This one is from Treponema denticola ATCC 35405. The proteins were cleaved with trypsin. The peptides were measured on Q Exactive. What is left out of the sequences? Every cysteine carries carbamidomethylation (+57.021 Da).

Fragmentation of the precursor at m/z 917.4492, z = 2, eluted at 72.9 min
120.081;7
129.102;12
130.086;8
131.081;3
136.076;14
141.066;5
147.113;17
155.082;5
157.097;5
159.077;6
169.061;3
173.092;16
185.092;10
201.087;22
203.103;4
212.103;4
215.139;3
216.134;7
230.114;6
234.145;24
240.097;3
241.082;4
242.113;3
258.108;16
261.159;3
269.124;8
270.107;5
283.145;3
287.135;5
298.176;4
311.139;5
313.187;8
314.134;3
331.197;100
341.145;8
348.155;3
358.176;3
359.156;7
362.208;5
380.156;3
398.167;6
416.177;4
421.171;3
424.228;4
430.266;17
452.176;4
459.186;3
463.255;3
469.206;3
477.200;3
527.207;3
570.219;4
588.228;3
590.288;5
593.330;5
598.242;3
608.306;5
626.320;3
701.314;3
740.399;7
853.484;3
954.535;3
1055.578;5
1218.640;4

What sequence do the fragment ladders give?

Neutral mass 1832.884 Da (precursor m/z 917.4492, 2+).

y ladder from the C-terminus, baseline water + proton = 19.018:
y1 147.113: +128.095 = K
y2 234.145: +87.032 = S
y3 331.197: +97.052 = P
y4 430.266: +99.069 = V
y5 593.330: +163.064 = Y
y6 740.399: +147.069 = F
y7 853.484: +113.085 = L/I
y8 954.535: +101.051 = T
y9 1055.578: +101.043 = T
y10 1218.640: +163.062 = Y
Intact peptide (MH+) less the final y ion: 615.25 = a gap, not read here

We read the b series from the N-terminus, starting from a proton (1.007):
b2 201.087: +200.080 = a gap that could be A + E
b3 258.108: +57.021 = G
b4 359.156: +101.048 = T

b 359.156 plus y 1218.640 differs from the neutral mass plus two protons by 257.10 = a gap that could be A + W, or C(+57.02) + P, or E + Q

Sequence with mass gaps: [gap 200.080]GT[gap 257.10]YTTLFYVPSK. L = Leu or Ile.

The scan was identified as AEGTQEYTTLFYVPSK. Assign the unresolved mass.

AE weighs 200.080, for the gap of 200.080.
QE weighs 257.101, for the gap of 257.10.
Peptide mass: 1832.883 Da (calculated).

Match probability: 99%
Assigned peaks: {"147.113": "y(1)", "234.145": "y(2)", "331.197": "y(3)", "430.266": "y(4)", "593.330": "y(5)", "740.399": "y(6)", "853.484": "y(7)", "954.535": "y(8)", "1055.578": "y(9)", "1218.640": "y(10)", "201.087": "b(2)", "258.108": "b(3)", "359.156": "b(4)", "129.102": "y(1)-H2O", "130.086": "y(1)-NH3", "216.134": "y(2)-H2O", "313.187": "y(3)-H2O", "240.097": "b(3)-H2O", "341.145": "b(4)-H2O", "469.206": "b(5)-H2O", "598.242": "b(6)-H2O", "173.092": "a(2)", "230.114": "a(3)", "131.081": "internal GT-CO", "141.066": "internal GT-H2O", "157.097": "internal PS-CO", "159.077": "internal GT", "185.092": "internal PS", "203.103": "internal TT", "215.139": "internal TL", "261.159": "internal LF", "269.124": "internal GTQ-H2O", "283.145": "internal FY-CO", "287.135": "internal GTQ", "311.139": "internal FY", "362.208": "internal TLF", "416.177": "internal EGTQ", "421.171": "internal QEY", "463.255": "internal TTLF", "120.081": "Imm-F", "136.076": "Imm-Y"}